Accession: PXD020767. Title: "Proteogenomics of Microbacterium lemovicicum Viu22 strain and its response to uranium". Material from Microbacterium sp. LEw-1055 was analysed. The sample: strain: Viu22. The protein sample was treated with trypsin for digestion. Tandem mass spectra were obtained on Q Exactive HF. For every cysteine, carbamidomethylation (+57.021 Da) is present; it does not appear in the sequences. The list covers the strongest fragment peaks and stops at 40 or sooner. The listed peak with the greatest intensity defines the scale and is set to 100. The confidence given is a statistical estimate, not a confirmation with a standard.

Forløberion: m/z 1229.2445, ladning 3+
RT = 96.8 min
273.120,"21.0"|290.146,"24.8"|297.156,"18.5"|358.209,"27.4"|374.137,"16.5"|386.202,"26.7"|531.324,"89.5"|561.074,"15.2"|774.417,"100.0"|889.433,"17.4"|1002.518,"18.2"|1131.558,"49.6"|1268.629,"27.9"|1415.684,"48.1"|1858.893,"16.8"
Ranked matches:
1. GLSGAQFDGNGNYTFGLQEQSVFHEIDQDKIDR | 90%
Calculated mass: 3684.7081 Da
Intensity explained: 94%
Cleavages seen: 10 of 32
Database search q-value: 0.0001
Observed mass: 3684.712 Da
Residues the ladder does not order: G1-A5, Q6-Q18, E19-V22, Q28-D29, K30-I31, D32-R33
Explained peaks: 273.120 (y2-NH3); 290.146 (y2); 297.156 (b4-H2O); 358.209 (a5); 386.202 (b5); 531.324 (y4); 774.417 (y6); 889.433 (y7); 1002.518 (y8); 1131.558 (y9); 1268.629 (y10); 1415.684 (y11); 1858.893 (y15)